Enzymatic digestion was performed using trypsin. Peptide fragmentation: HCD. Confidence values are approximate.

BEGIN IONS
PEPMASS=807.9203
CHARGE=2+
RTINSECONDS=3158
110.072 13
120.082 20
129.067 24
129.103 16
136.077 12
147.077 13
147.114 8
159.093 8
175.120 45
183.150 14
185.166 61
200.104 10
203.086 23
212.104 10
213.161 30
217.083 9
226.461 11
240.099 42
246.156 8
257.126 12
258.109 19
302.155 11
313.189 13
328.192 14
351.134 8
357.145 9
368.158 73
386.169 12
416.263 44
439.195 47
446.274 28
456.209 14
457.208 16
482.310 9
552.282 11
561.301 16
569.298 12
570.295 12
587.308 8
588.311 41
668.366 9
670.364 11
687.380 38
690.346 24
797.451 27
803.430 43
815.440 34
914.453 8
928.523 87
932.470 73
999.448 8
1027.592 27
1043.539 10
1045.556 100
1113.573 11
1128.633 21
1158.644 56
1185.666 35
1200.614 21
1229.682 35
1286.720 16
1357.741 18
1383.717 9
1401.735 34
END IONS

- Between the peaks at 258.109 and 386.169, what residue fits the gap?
  A gap of 128.060 fits glutamine (Q), residue mass 128.059.

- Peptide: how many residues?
  14 residues long.

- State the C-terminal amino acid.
  Arginine, symbol R.

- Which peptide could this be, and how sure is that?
  EQQALLELEDTAVR
Confidence in the match: 0.99

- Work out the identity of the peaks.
  175.12 y1
200.10 int QA
217.08 int DT
240.10 b2-H2O
257.13 int QQ
258.11 b2
313.19 int QAL
368.16 b3-H2O
386.17 b3
439.20 b4-H2O
446.27 y4
457.21 b4
552.28 b5-H2O
561.30 y5
570.30 b5
670.36 y12-H2O²⁺
690.35 y6
803.43 y7
932.47 y8
1045.56 y9
1158.64 y10
1229.68 y11
1357.74 y12

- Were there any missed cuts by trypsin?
  Count: 0.

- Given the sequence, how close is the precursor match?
  The calculated m/z is 807.9203, so the error is 0.0 ppm.

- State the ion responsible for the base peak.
  m/z 1045.556 is assigned as y9, that is, the last 9 residues (LELEDTAVR), charge 1+.